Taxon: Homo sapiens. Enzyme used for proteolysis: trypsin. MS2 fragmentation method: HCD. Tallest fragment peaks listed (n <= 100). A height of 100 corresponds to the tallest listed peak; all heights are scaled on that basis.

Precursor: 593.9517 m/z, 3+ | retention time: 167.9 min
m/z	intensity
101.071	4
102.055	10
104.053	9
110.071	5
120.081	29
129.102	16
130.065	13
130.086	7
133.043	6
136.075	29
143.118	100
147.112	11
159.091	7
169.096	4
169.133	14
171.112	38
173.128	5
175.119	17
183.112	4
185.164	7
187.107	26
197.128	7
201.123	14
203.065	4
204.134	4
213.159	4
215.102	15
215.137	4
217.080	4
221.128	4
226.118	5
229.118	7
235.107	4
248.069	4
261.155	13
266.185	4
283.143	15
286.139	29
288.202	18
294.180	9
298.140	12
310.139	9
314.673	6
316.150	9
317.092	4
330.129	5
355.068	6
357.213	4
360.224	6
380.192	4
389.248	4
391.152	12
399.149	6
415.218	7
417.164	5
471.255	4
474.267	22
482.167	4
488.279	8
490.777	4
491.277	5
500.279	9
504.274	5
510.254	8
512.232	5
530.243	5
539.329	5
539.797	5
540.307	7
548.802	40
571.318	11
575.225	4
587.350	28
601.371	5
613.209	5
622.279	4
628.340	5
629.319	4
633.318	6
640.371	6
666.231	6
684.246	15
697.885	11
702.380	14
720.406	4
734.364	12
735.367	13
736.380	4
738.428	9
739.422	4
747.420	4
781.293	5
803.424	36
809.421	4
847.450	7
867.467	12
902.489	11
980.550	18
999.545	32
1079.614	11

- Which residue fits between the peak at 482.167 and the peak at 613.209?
  The gap amounts to 131.042; the matching residue is methionine (M) at residue mass 131.040.

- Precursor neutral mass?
  Evaluating 3 × (m/z − 1.00728) gives 1778.833 Da.

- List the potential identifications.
  C[+57.0215]SSFMAPPVTDLGELR
Match confidence: secure, 99%
Close rivals: n/a

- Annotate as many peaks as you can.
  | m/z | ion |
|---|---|
| 102.055 | immonium E |
| 104.053 | immonium M |
| 120.081 | immonium F |
| 133.043 | a(1) |
| 175.119 | y(1) |
| 248.069 | b(2) |
| 286.139 | internal DLG |
| 288.202 | y(2) |
| 294.180 | y(5)++ |
| 298.140 | internal VTD-H2O |
| 316.150 | internal VTD |
| 317.092 | b(3)-H2O |
| 474.267 | y(4) |
| 482.167 | b(4) |
| 500.279 | y(9)++ |
| 510.254 | internal PPVTD |
| 539.797 | y(10)-H2O++ |
| 548.802 | y(10)++ |
| 587.350 | y(5) |
| 613.209 | b(5) |
| 666.231 | b(6)-H2O |
| 684.246 | b(6) |
| 702.380 | y(6) |
| 781.293 | b(7) |
| 803.424 | y(7) |
| 902.489 | y(8) |
| 999.545 | y(9) |

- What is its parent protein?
  Oxygen-dependent coproporphyrinogen-III oxidase, mitochondrial (CPOX, P36551), residues 127 to 142.